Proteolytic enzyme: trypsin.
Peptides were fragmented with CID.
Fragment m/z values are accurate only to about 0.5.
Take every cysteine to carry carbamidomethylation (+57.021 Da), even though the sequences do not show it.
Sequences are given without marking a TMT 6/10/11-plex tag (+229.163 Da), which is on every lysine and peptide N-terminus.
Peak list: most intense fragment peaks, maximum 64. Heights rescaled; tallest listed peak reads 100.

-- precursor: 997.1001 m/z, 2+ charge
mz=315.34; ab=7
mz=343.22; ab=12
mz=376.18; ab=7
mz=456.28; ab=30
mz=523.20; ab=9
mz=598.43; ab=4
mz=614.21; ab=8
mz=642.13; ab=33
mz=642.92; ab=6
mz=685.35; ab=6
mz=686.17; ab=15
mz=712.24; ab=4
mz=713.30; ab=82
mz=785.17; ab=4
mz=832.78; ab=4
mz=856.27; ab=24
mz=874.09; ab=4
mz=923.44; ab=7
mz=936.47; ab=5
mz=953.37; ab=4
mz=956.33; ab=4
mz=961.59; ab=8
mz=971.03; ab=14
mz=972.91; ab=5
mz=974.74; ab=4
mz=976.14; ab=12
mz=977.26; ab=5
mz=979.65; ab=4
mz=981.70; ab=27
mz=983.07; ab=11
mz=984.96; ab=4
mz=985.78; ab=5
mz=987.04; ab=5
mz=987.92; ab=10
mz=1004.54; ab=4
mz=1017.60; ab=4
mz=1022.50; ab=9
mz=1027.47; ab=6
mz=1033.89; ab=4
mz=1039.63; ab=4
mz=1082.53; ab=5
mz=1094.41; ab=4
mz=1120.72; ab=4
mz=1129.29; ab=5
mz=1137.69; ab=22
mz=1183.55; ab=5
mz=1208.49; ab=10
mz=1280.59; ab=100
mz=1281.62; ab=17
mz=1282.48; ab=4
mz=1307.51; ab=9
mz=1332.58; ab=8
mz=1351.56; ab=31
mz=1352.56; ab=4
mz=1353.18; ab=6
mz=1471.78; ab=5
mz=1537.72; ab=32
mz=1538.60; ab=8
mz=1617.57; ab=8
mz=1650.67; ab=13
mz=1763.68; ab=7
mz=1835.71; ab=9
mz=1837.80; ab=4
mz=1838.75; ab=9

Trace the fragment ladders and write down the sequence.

Precursor (2+) at m/z 997.1001: neutral mass 1992.186 Da.

Here is the y series, read from the C-terminus and starting from water plus a proton (19.018):
y1 376.18: +357.16 = K(+229.16)
y2 523.20: +147.02 = F
y3 686.17: +162.97 = Y
y4 785.17: +99.00 = V
y5 856.27: +71.10 = A
y(n) 1183.55: +327.28 = a gap that this step does not resolve
y(n) 1280.59: +97.04 = P
y(n) 1351.56: +70.97 = A
y(n) 1537.72: +186.16 = W
y(n) 1650.67: +112.95 = L/I
Interval from the last y ion to the full peptide (MH+): 342.52 = L/I with the terminal +229.16

b series read N-terminus first; origin at a proton (1.007):
b1 343.22: +342.21 = L/I with the terminal +229.16
b2 456.28: +113.06 = L/I
b3 642.13: +185.85 = W
b4 713.30: +71.17 = A
b6 923.44: +210.14 = a mass that would fit L/I + P
b7 1022.50: +99.06 = V
b8 1137.69: +115.19 = D
b9 1208.49: +70.80 = A
b10 1307.51: +99.02 = V
b12 1617.57: +310.06 = a mass that would fit F + Y, or M(+15.99) + Y
The gap from the last b ion to the whole peptide (MH+, less water) is 357.61, which corresponds to K(+229.16)

The complement of y 1183.55 lies 112.79 from b 923.44: L/I

The peptide matched here is LLWAPLVDAVYFK; its mass is calculated as 1992.185 Da. Note that the steps do not separate L from I.

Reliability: 0.99
Assignments: 1280.59 y9, 713.30 b4, 642.13 b3, 1537.72 y11, 1351.56 y10, 456.28 b2, 856.27 y5, 1137.69 b8, 1281.62 y9 iso1, 686.17 y3, 1650.67 y12, 343.22 b1, 987.92 p-H2O²⁺, 1208.49 b9, 1022.50 b7, 1307.51 b10, 523.20 y2, 614.21 a3, 1538.60 y11 iso1, 1617.57 b12, 376.18 y1, 923.44 b6, 685.35 a4, 1183.55 y8, 1352.56 y10 iso1, 1004.54 b7-H2O, 953.37 y6-H2O, 785.17 y4